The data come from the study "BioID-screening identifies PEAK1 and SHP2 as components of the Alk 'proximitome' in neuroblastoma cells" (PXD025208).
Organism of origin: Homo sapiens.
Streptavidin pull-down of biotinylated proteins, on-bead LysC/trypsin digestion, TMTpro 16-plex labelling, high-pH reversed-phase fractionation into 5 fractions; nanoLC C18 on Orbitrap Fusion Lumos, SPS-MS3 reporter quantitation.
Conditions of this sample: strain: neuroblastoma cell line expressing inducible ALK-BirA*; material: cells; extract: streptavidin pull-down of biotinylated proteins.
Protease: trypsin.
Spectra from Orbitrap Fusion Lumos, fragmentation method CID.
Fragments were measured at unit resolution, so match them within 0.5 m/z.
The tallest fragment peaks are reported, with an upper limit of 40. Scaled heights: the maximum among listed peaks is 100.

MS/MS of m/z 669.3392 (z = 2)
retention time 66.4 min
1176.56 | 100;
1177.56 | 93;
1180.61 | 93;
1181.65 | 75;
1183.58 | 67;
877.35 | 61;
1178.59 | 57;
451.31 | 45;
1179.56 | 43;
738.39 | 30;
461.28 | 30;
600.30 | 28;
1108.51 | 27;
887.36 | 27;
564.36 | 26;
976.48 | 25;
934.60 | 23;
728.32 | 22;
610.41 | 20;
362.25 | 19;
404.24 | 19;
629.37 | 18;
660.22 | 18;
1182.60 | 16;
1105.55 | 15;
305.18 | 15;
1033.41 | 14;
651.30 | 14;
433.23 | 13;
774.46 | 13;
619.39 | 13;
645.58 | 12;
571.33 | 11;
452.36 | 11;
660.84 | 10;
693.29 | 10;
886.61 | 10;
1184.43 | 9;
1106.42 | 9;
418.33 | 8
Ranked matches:
1) [+304.2071]-GVC[+45.9877]GAC[+45.9877]K[+304.2071] - 98%
Modifications: a TMTpro tag on the N-terminus, methylthio (MMTS) blocking on C3, methylthio (MMTS) blocking on C6 and a TMTpro tag on K7
Theoretical neutral mass: 1336.6621 Da
Error: +1.3 ppm
Explained intensity: 30%
Backbone bonds with an ion: 5 of 6
Taxon: Homo sapiens
Precursor neutral mass: 1336.664 Da
Order taken from the database: G4-A5
Labelled peaks:
362.25: b1
433.23: a2 or y1-H2O
451.31: y1
452.36: y1 iso1
461.28: b2
600.30: y2
610.41: b3
660.22: parent-H2O²⁺
728.32: y4
738.39: b5
877.35: y5
887.36: b6
976.48: y6